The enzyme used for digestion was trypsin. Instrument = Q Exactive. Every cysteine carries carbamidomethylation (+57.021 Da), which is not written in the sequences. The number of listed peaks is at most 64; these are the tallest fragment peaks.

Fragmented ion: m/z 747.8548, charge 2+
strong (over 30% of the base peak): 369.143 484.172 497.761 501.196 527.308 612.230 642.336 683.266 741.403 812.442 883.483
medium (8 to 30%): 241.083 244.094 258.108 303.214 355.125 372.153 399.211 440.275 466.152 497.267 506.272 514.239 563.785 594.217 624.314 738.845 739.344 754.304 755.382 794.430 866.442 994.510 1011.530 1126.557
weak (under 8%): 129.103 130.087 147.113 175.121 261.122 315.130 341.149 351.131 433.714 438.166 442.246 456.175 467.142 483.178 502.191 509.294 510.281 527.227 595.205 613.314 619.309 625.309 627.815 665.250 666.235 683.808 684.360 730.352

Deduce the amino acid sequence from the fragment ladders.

Charge 2+ and m/z 747.8548 put the neutral mass of the precursor at 1493.695 Da.

y fragments, read from the C-terminus, starting with one water and one proton (19.018):
y1 147.113: +128.095 = K
y2 303.214: +156.101 = R
y3 440.275: +137.061 = H
y4 527.308: +87.033 = S
y5 642.336: +115.028 = D
y6 741.403: +99.067 = V
y7 812.442: +71.039 = A
y8 883.483: +71.041 = A
y9 1011.530: +128.047 = Q
y10 1126.557: +115.027 = D
Interval from the last y ion to the full peptide (MH+): 368.15 = an open gap

b ions, from the N-terminus, starting at a proton (1.007):
b? 241.083: +240.076 = an open gap
b? 369.143: +128.060 = Q
b? 484.172: +115.029 = D
b? 612.230: +128.058 = Q
b? 683.266: +71.036 = A
b? 754.304: +71.038 = A

The steps fix <gap 240.076>QDQAAVDSHRK, where a mass stands for residues that they leave open.

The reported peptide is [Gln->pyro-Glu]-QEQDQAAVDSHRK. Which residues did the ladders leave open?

240.076 = [Gln->pyro-Glu]-QE (calculated 240.075)
Total: 1493.686 Da calculated, 1493.695 Da from the precursor.

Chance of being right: 0.99
Matched peaks: 129.103 -> y1-H2O; 130.087 -> y1-NH3; 147.113 -> y1; 241.083 -> b2; 244.094 -> internal-QD; 258.108 -> internal-EQ; 303.214 -> y2; 315.130 -> internal-DQA; 341.149 -> a3; 351.131 -> b3-H2O; 369.143 -> b3; 372.153 -> internal-QDQ; 440.275 -> y3; 442.246 -> y8^2; 456.175 -> a4; 467.142 -> b4-NH3; 484.172 -> b4; 497.267 -> y9-H2O^2; 497.761 -> y9-NH3^2; 501.196 -> internal-EQDQ; 506.272 -> y9^2; 509.294 -> y4-H2O; 510.281 -> y4-NH3; 527.308 -> y4; 563.785 -> y10^2; 594.217 -> b5-H2O; 595.205 -> b5-NH3; 612.230 -> b5; 619.309 -> y11-NH3^2; 625.309 -> y5-NH3; 627.815 -> y11^2; 642.336 -> y5; 665.250 -> b6-H2O; 666.235 -> b6-NH3; 683.266 -> b6; 738.845 -> parent-H2O^2; 739.344 -> parent-NH3^2; 741.403 -> y6; 754.304 -> b7; 794.430 -> y7-H2O; 812.442 -> y7; 866.442 -> y8-NH3; 883.483 -> y8; 994.510 -> y9-NH3; 1011.530 -> y9; 1126.557 -> y10